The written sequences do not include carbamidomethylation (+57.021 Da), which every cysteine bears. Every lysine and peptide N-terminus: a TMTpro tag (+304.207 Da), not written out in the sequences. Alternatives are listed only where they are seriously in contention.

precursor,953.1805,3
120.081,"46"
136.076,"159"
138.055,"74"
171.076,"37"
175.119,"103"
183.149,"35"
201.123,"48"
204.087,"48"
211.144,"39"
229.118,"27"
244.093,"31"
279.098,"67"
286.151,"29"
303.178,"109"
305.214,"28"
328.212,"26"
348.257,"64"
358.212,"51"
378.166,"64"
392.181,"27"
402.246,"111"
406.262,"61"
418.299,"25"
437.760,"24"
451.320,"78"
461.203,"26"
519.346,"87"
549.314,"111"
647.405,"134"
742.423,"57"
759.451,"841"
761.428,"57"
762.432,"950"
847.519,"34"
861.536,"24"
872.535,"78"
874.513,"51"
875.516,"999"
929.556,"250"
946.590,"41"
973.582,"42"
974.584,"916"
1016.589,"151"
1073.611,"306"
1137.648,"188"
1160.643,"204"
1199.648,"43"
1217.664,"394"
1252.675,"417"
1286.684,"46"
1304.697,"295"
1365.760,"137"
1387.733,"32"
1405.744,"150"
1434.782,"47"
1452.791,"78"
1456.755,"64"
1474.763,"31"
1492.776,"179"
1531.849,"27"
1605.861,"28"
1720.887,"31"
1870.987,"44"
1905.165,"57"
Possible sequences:
#1 TLQDLVYDLSTSGSGSGLPLFVQR | 0.99
Mods: only the fixed ones; Elemental formula: C121[13C]7H206N30[15N]2O41; Monoisotopic mass: 2856.5194 Da; Error: +0.1 ppm; Cleavages seen: 22 of 23; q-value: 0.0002; Species: Rattus norvegicus; Precursor neutral mass: 2856.520 Da; Stretches of unproven order: P19-L20
Ion assignments: 120.081 (imm. F), 136.076 (imm. Y), 175.119 (y1), 183.149 (internal-LP-CO), 201.123 (internal-LS), 211.144 (internal-LP), 229.118 (internal-DL), 244.093 (internal-QD), 279.098 (internal-YD), 286.151 (y2-NH3), 303.178 (y2), 305.214 (tag ion), 358.212 (internal-PLF), 378.166 (internal-VYD), 392.181 (internal-YDL), 402.246 (y3), 406.262 (b1), 519.346 (b2), 549.314 (y4), 647.405 (b3), 742.423 (y6-NH3), 759.451 (y6), 762.432 (b4), 847.519 (a5), 872.535 (y7), 875.516 (b5), 929.556 (y8), 946.590 (a6), 974.584 (b6), 1016.589 (y9), 1073.611 (y10), 1137.648 (b7), 1160.643 (y11), 1199.648 (y12-H2O), 1217.664 (y12), 1252.675 (b8), 1286.684 (y13-H2O), 1304.697 (y13), 1365.760 (b9), 1387.733 (y14-H2O), 1405.744 (y14), 1434.782 (b10-H2O), 1452.791 (b10), 1474.763 (y15-H2O), 1492.776 (y15), 1605.861 (y16), 1720.887 (y17)

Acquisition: Organism of origin: Rattus norvegicus. Sample conditions: material: hippocampus; time: aged (70 weeks old at start); tmt mix: ethanol gavage and water gavage rats; fraction: 14. The digest was prepared with trypsin. Spectrometer: Q Exactive HF.